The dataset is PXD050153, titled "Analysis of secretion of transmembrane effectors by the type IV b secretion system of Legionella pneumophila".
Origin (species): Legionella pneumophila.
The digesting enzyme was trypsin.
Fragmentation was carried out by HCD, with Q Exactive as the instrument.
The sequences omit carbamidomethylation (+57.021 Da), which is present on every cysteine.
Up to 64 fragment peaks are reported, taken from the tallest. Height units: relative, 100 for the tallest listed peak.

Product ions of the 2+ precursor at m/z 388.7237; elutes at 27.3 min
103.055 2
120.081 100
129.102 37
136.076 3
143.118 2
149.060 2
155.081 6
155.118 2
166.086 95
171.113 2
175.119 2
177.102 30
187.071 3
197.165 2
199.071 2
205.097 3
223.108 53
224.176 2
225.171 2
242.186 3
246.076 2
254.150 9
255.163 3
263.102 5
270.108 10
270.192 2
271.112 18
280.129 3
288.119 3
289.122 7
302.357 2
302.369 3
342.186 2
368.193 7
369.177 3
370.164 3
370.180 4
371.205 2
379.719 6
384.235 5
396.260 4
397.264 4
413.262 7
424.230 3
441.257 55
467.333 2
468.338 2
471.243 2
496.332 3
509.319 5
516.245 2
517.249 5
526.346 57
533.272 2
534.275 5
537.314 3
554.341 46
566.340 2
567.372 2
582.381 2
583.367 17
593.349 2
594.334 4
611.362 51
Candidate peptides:
1. RLNGLGF	0.95
PTMs: none | Calculated mass: 775.4341 Da | Precursor mass error: -1.6 ppm | Bond coverage: 5 of 6 | Precursor neutral mass: 775.433 Da | Residues the ladder does not order: R1-L2
Peak annotations: 120.081 F immonium; 166.086 y1; 526.346 a5; 441.257 b4; 223.108 y2; 611.362 b6; 554.341 b5; 583.367 a6; 413.262 a4; 379.719 parent-H2O 2+; 384.235 b3; 594.334 b6-NH3; 205.097 y2-H2O; 537.314 b5-NH3; 424.230 b4-NH3; 593.349 b6-H2O; 171.113 internal-GL; 270.192 b2; 143.118 internal-GL-CO